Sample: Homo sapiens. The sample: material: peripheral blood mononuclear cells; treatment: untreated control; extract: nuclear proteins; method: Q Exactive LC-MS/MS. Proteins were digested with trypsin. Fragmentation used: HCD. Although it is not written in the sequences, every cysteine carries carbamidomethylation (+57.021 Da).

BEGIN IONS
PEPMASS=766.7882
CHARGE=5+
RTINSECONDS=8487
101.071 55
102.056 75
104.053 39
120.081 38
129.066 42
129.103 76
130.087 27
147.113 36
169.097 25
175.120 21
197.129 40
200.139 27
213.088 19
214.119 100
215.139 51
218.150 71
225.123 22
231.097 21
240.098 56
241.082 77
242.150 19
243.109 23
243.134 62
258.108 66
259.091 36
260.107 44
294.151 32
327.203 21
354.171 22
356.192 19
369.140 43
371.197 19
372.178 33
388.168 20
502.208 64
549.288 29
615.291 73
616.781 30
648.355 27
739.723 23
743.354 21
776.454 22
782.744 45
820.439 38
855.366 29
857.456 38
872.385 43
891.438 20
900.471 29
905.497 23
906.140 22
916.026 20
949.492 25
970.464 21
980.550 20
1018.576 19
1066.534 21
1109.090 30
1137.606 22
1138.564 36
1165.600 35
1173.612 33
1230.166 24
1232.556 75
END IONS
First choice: MQQNIQELEEQLEEEESARQKLQLEKVTTEAK
Confidence: 0.99
Modifications: none
Elemental formula: C160H269N45O61S
Calculated monoisotopic mass: 3828.9051 Da
Mass error: -0.1 ppm
Share of listed intensity explained: 47%
Bonds covered: 17 of 31
Protein match: Myosin-9 (MYH9, P35579)
Observed mass: 3828.905 Da
Peak assignments: {"y1": 147.11, "y2": 218.15, "y5": 549.29, "y6": 648.36, "y7": 776.45, "y8": 905.50, "y9": 1018.58, "y19^2+": 1109.09, "y19^3+": 739.72, "y20^2+": 1173.61, "y20^3+": 782.74, "y21^2+": 1230.17, "y21^3+": 820.44, "y23^3+": 906.14, "b2": 260.11, "b3": 388.17, "b4": 502.21, "b5": 615.29, "b6": 743.35, "b7": 872.39, "y1-H2O": 129.10, "y1-NH3": 130.09, "y2-H2O": 200.14, "b7-NH3": 855.37, "QNI internal": 356.19, "ELE internal": 372.18, "immonium Q": 101.07, "immonium E": 102.06, "immonium M": 104.05}